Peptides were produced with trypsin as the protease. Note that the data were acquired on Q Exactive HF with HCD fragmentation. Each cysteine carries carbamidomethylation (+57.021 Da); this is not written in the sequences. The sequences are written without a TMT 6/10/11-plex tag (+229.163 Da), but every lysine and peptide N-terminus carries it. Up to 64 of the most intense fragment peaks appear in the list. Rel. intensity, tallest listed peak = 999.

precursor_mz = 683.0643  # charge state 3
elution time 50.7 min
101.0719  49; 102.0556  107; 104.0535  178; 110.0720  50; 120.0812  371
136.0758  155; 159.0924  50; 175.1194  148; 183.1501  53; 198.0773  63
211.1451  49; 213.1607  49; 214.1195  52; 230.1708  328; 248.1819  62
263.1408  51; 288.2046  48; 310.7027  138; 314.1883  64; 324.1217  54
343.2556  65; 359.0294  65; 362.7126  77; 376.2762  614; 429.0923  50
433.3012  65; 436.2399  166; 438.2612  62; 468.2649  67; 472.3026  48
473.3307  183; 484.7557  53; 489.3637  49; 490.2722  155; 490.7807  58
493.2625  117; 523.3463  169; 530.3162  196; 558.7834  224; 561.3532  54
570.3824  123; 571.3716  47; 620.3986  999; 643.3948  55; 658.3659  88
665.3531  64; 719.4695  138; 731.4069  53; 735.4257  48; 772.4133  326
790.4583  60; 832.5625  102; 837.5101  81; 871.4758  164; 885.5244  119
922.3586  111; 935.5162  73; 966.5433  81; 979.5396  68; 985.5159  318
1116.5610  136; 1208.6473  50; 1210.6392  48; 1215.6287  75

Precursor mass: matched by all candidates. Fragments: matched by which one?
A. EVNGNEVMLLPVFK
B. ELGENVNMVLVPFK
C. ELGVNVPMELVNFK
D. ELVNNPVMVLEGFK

B; ELGENVNMVLVPFK. Per candidate, the matched b and y ions number 5 for A, 13 for B, 3 for C and 4 for D.

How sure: 0.98
Ion assignments: 376.28 -> y1 +K; 523.35 -> y2 +F; 620.40 -> y3 +P; 310.70 -> y3++; 719.47 -> y4 +V; 832.56 -> y5 +L; 472.30 -> b2 +EL; 658.37 -> b4 +GE; 772.41 -> b5 +N; 871.48 -> b6 +V; 985.52 -> b7 +N; 1116.56 -> b8 +M; 1215.63 -> b9 +V; 213.16 -> int(VL); 214.12 -> int(NV); 102.06 -> immonium E; 104.05 -> immonium M; 120.08 -> immonium F; 230.17 -> intact tag